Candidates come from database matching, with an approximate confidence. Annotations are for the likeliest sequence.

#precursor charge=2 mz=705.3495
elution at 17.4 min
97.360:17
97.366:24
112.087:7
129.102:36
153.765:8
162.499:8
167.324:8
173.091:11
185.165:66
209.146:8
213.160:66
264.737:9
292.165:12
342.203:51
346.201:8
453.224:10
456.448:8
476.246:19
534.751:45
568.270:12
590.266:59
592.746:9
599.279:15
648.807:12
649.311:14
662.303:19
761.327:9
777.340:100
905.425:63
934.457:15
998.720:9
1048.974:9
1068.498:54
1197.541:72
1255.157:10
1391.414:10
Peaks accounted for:
- y4, 476.25
- y6 +AD, 662.30
- y7 +D, 777.34
- y8 +K, 905.43
- y8^2, 453.22
- y9 +Y, 1068.50
- y9^2, 534.75
- y10 +E, 1197.54
- y10^2, 599.28
- y11^2 +V, 648.81
- b2 +IV, 213.16
- b3 +E, 342.20
- b8, 934.46
- y10-H2O^2, 590.27
- a2, 185.17
- int(AT), 173.09
- int(YK), 292.17
- R-NH3 immonium, 112.09
- y11^2+i, 649.31
Top hit: IVEYKDADEATR
Probability correct: 99%
Theoretical neutral mass: 1408.6834 Da
Precursor error: +0.7 ppm
From protein: Bifunctional protein GlmU (glmU, A1AZN6)
Position in protein: 153-164
Protein's organism: Paracoccus denitrificans
Residues the ladder does not order: A7-D8, E9-R12

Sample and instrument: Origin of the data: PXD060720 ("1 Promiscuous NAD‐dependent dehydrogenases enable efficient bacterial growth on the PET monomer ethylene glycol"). The sample derives from Paracoccus denitrificans SD1. The study asks which enzymes let Paracoccus denitrificans grow on the PET monomer ethylene glycol. Label-free whole-cell proteomics compared cells grown on ethylene glycol with cells grown on glyoxylate, and also profiled laboratory-evolved strains grown on ethylene glycol. Sample details: material: cells. Enzymatic digestion was performed using trypsin. MS instrument: Orbitrap Exploris 480 | fragmentation: HCD.